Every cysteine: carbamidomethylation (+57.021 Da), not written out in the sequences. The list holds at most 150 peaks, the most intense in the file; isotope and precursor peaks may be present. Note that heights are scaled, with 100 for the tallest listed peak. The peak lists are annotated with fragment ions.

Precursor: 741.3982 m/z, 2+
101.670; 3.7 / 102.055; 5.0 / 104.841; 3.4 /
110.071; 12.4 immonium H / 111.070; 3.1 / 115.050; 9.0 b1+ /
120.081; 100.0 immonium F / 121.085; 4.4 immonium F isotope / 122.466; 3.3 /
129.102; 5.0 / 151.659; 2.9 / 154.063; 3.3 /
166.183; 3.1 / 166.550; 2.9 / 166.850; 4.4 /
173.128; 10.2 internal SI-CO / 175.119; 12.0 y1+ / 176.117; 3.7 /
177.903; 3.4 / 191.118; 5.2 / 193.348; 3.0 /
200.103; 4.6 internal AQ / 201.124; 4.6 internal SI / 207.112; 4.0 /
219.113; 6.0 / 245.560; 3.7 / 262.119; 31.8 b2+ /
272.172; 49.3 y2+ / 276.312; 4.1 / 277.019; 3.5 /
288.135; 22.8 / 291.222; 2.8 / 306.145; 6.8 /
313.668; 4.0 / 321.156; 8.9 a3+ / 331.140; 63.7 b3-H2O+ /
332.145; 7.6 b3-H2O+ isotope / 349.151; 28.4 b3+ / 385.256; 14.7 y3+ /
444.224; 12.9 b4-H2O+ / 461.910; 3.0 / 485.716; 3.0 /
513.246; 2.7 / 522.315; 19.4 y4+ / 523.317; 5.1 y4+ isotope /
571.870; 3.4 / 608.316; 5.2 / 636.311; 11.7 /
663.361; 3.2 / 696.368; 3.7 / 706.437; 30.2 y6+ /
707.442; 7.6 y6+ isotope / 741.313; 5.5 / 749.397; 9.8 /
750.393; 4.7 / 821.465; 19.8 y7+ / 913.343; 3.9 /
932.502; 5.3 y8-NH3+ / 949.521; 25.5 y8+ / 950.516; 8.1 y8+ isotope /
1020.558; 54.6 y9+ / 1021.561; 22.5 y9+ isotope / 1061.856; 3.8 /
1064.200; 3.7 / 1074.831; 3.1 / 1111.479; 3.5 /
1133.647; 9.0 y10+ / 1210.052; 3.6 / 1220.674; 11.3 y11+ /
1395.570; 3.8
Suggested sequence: (carb)-AFSIAQDALHIPR
Reliability: confident, 99%
Modified residues: carbamylation on the N-terminus; Theoretical neutral mass: 1480.7787 Da; Share of listed intensity explained: 75%; Cleavages seen: 11 of 12; Taxon: Homo sapiens; Observed mass: 1480.782 Da; Order not shown by the fragments: A8-L9

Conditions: Material from Homo sapiens was analysed. Conditions of this sample: clinical group: histologically normal; time: adult; material: monocytes; extract: basic reversed-phase peptide fractionation; method: basic reversed-phase fractionation, LTQ Orbitrap Velos; fraction: 17. Peptides were produced with trypsin as the protease. Spectra were acquired by HCD fragmentation.